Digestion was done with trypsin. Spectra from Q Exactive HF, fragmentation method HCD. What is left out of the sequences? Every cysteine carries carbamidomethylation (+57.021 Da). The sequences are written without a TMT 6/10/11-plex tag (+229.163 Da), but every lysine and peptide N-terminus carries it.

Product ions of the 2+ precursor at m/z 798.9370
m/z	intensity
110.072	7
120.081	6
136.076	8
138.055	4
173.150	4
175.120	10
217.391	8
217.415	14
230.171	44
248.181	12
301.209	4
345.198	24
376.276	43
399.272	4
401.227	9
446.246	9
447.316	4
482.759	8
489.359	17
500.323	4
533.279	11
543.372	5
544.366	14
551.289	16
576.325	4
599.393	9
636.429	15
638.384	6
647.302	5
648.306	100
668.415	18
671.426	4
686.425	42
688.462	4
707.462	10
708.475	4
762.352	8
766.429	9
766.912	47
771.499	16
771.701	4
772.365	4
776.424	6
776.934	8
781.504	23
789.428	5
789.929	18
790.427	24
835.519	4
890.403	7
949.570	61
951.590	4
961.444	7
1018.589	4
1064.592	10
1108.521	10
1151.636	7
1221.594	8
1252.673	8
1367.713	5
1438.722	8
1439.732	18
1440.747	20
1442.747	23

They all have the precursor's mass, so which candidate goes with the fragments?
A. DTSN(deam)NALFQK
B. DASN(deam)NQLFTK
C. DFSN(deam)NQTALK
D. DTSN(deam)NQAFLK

DTSN(deam)NQAFLK, listed as D. Looking at matched b and y ions, we get 13 for A, 4 for B, 7 for C and 19 for D.

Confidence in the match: 0.99
Annotated peaks:
F immonium	120.081
cleaved tag	230.171
b1	345.198
y1	376.276
b2	446.246
y2	489.359
b3	533.279
y8^2+	576.325
y3	636.429
b4	648.306
y4	707.462
b5	762.352
precursor-H2O^2+	789.929
precursor-NH3^2+	790.427
y5	835.519
b6	890.403
y6	949.570
b7	961.444
y7	1064.592
b8	1108.521
y8	1151.636
b9	1221.594
y9	1252.673